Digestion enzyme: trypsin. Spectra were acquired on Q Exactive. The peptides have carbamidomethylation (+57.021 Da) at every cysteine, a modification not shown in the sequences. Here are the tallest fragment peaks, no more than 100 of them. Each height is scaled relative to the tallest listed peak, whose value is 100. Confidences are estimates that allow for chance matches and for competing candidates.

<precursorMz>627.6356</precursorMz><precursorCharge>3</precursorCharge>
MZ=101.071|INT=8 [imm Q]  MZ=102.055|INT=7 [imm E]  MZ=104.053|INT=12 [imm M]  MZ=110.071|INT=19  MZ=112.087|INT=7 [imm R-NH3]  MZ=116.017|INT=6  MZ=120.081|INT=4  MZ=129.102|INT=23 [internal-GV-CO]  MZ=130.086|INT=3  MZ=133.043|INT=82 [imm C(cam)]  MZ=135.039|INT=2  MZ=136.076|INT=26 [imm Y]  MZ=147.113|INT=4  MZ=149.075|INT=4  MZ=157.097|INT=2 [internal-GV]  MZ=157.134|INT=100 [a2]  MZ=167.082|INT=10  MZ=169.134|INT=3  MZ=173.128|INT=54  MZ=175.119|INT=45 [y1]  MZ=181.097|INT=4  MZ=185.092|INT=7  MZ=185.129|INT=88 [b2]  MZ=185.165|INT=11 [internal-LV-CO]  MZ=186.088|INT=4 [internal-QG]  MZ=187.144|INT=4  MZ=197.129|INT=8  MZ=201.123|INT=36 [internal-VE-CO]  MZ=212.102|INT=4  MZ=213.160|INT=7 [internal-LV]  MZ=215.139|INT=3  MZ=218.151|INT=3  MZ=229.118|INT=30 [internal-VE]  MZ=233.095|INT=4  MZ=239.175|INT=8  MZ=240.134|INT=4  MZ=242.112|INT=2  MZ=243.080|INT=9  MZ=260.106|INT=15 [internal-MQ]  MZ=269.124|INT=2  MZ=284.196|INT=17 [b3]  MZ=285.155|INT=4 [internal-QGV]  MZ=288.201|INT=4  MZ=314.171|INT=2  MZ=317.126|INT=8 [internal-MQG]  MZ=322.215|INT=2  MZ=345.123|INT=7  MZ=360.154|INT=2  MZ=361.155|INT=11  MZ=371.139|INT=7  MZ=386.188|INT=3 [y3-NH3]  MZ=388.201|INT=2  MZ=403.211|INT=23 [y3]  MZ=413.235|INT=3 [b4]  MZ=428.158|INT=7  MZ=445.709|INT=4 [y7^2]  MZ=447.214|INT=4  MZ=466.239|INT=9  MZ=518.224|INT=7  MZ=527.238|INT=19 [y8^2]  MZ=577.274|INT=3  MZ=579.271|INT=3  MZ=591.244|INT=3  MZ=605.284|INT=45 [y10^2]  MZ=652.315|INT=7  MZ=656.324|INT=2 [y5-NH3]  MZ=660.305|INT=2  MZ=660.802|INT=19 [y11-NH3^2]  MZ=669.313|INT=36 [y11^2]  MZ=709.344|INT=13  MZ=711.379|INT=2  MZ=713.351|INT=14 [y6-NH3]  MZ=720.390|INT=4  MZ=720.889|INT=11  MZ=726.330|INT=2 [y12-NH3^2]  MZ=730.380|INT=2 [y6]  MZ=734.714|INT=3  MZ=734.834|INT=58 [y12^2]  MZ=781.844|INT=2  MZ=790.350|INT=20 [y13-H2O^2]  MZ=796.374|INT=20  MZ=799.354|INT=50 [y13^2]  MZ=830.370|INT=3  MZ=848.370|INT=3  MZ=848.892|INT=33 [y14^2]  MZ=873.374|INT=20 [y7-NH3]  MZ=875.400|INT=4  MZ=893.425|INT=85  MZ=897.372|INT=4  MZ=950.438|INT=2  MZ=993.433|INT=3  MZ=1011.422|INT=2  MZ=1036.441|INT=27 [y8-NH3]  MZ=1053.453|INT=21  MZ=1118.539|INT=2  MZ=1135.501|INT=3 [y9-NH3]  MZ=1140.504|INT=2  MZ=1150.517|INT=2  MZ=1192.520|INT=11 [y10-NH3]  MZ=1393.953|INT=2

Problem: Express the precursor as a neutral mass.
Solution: The expression (m/z − 1.00728) × 3 evaluates to 1879.885 Da.

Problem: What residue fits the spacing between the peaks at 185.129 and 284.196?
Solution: The gap is 99.067, which matches valine (V), residue mass 99.068.

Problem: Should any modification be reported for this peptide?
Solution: No modifications to list.

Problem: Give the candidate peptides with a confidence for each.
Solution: ALVEMQGVYCGNRPMR [high]

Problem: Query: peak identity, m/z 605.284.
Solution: m/z: 605.284 | Ion: y10^2 | Description: the last 10 residues (GVYCGNRPMR), charge 2+

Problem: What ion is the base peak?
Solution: The m/z 157.134 peak is a2, meaning the first 2 residues (AL), charge 1+, minus CO.

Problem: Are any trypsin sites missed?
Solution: It has none.